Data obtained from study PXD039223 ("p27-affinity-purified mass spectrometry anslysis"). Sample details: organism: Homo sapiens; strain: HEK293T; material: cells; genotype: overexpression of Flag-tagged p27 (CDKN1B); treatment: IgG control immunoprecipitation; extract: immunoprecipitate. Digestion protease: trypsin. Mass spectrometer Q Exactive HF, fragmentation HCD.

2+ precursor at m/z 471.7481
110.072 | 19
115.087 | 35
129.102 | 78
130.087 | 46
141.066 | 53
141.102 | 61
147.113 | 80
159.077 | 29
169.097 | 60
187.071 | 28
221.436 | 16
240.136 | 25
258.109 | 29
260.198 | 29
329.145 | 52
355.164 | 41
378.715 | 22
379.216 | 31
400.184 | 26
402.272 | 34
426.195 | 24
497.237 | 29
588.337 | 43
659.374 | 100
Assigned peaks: 659.374 is y7, 147.113 is y1, 129.102 is y1-H2O, 141.102 is PA-CO internal, 169.097 is PA internal, 329.145 is AADA internal, 130.087 is y1-NH3, 588.337 is y6, 355.164 is b4, 402.272 is y4, 497.237 is PAADAA internal, 260.198 is y2, 258.109 is AAD internal, 159.077 is a2, 187.071 is b2, 240.136 is PAA internal, 426.195 is b5, 378.715 is y8++
Candidates, best first:
1. ADPAADAALK - 0.99
Elemental formula: C40H67N11O15
Monoisotopic mass: 941.4818 Da
Bond coverage: 7 of 9
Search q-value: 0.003
Residues whose order the peaks leave open: A1-D2